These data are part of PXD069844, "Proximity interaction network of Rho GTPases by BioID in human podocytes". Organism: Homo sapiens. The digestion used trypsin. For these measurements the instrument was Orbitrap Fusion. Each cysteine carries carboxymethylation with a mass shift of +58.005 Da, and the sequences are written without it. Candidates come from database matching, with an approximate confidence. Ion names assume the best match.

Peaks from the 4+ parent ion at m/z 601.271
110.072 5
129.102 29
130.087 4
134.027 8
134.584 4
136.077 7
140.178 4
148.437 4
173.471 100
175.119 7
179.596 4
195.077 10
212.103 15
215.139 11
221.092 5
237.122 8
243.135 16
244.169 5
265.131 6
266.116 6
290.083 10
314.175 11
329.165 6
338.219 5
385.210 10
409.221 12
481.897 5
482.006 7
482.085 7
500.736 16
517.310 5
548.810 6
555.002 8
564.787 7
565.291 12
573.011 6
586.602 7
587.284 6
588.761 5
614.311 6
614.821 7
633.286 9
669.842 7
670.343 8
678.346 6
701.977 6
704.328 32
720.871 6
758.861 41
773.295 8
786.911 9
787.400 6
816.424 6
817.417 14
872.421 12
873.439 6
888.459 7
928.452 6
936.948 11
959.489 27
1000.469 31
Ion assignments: {"175.12": "y1 +R", "409.22": "y3 +FS", "1000.47": "y8", "500.74": "y8^2+", "564.79": "y9^2+ +K", "614.31": "y10^2+ +V", "678.35": "y11^2+ +Q", "758.86": "y12^2+ +C", "872.42": "y14^2+ +NI", "212.10": "b2 +NP", "773.30": "b8", "329.17": "y5-NH3^2+", "669.84": "y11-NH3^2+", "195.08": "b2-NH3", "265.13": "b3-H2O", "266.12": "b3-NH3", "110.07": "immonium H", "670.34": "y11-NH3^2+ isotope"}
Top hit: NPACSGANICQVKPNDQHFSR [99%]
Mods: only the fixed ones; Elemental formula: C98H152N32O35S2; Calculated monoisotopic mass: 2401.0539 Da; Cleavages seen: 10 of 20; From protein: Cation-independent mannose-6-phosphate receptor (IGF2R, P11717); Order not fixed by the main ion series: N1-P2, A3-A7, P14-H18, F19-S20